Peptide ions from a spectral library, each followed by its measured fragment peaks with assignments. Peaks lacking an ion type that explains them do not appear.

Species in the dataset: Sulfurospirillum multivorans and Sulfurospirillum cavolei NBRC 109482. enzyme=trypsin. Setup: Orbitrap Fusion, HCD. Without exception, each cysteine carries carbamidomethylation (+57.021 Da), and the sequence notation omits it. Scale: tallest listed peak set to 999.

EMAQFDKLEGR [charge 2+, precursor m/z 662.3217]
175.119 105 y1
200.103 275 internal AQ
232.140 469 y2
233.095 545 a2
243.080 107 b2-H2O
261.090 330 b2
314.117 232 b3-H2O
331.143 161 internal MAQ
332.127 108 b3
361.183 240 y3
432.732 88 y7++
442.176 104 b4-H2O
460.186 65 b4
474.267 321 y4
487.757 168 y8-H2O++
488.247 197 y8-NH3++
496.762 149 y8++
532.281 596 y9++
597.801 236 y10++
602.363 526 y5
653.317 848 prec-H2O++
717.390 600 y6
864.458 999 y7
945.452 41 b8-H2O
974.506 45 y8-H2O
975.491 116 y8-NH3
992.517 351 y8
1046.528 68 y9-NH3
1063.554 553 y9
1092.505 55 b9
Reliability: almost certain, 99%

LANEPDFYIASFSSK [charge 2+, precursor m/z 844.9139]
120.081 64 imm(F)
129.102 75 y1-H2O
147.113 56 y1
157.134 179 a2
185.129 284 b2
186.087 104 internal AN
213.087 88 internal PD
216.098 192 internal NE-CO
226.082 225 internal NE-H2O
234.145 61 y2
244.093 377 internal NE
299.171 439 b3
315.130 130 internal ANE
321.177 121 y3
360.155 109 internal PDF
400.219 123 a4
411.187 71 b4-NH3
428.214 173 b4
468.245 103 y4
523.219 92 internal PDFY
555.278 252 y5
608.307 56 y6-H2O
626.315 386 y6
631.309 151 y11++
636.303 71 internal PDFYI
707.341 54 internal PDFYIA
739.400 252 y7
902.463 233 y8
1049.531 172 y9
1164.558 131 y10
1261.611 999 y11
1390.654 57 y12
Reliability: almost certain, 99%